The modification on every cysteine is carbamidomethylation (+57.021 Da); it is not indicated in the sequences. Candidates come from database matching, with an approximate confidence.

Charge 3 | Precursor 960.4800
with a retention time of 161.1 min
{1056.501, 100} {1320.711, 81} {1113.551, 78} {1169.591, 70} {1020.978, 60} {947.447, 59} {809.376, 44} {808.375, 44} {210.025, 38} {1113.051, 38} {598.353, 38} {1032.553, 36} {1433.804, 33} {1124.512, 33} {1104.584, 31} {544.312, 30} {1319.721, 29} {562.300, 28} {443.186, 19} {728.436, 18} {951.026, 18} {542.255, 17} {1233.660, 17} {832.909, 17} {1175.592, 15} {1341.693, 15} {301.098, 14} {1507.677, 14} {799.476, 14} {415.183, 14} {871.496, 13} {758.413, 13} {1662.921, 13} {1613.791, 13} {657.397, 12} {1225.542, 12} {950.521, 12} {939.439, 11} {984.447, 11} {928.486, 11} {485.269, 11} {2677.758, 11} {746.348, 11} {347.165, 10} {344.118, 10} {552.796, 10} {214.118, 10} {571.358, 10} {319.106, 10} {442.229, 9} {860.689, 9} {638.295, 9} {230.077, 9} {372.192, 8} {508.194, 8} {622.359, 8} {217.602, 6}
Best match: VNDNVLIAFGGDHADFHWLQNVIER (good, 90%)
Calculated monoisotopic mass: 2878.4151 Da; Error: +1.1 ppm; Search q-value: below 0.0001; Neutral mass: 2878.418 Da; Residues whose order the peaks leave open: V1-N2, D3-N4, G10-D12, H13-D15, F16-W18, Q20-R25
Ion assignments: 214.118 is b2; 230.077 is internal GGD; 344.118 is internal NDN; 442.229 is internal DNVL; 443.186 is b4; 542.255 is b5; 758.413 is y6; 832.909 is y13++; 871.496 is y7; 947.447 is y16++; 1020.978 is y17++; 1056.501 is y18++; 1113.051 is y19++; 1113.551 is y19++ isotope; 1169.591 is y20++; 1341.693 is y10

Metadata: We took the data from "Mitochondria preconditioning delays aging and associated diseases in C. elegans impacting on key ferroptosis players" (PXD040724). organism=Caenorhabditis elegans. The sample: material: whole worms; extract: tryptic digest of worm lysate. Digestion was done with trypsin. Spectra from Q Exactive.